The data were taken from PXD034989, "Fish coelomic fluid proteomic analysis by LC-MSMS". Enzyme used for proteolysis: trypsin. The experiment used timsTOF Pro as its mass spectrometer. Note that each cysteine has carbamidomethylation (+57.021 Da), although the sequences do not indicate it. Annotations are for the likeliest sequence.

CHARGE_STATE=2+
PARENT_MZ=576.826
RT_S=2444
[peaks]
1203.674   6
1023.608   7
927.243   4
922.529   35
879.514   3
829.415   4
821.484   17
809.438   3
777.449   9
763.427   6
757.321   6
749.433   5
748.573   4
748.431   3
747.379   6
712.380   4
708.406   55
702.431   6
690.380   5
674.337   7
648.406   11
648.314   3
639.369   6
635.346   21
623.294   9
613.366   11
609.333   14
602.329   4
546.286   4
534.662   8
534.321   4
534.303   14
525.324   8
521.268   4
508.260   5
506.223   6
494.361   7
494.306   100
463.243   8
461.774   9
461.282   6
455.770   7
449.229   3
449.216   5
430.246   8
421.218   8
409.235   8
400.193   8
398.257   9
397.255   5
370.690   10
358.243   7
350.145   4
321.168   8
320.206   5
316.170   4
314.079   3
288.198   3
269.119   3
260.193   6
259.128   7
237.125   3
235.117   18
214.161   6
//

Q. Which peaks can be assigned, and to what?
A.
- y2 +IK, 260.19
- y3 +H, 397.26
- y4 +P, 494.31
- y5 +D, 609.33
- y6 +V, 708.41
- y7 +I, 821.48
- y8 +T, 922.53
- y8++, 461.77
- y6-H2O, 690.38
- internal PH, 235.12
- internal DPH, 350.15

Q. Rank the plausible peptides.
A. MVTIVDPHIK
P(correct): 99%

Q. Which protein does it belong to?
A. Neutral alpha-glucosidase AB (GSONMT00054357001, A0A060XVS6, Oncorhynchus mykiss), residues 474 to 483 (shared; other genes: 19).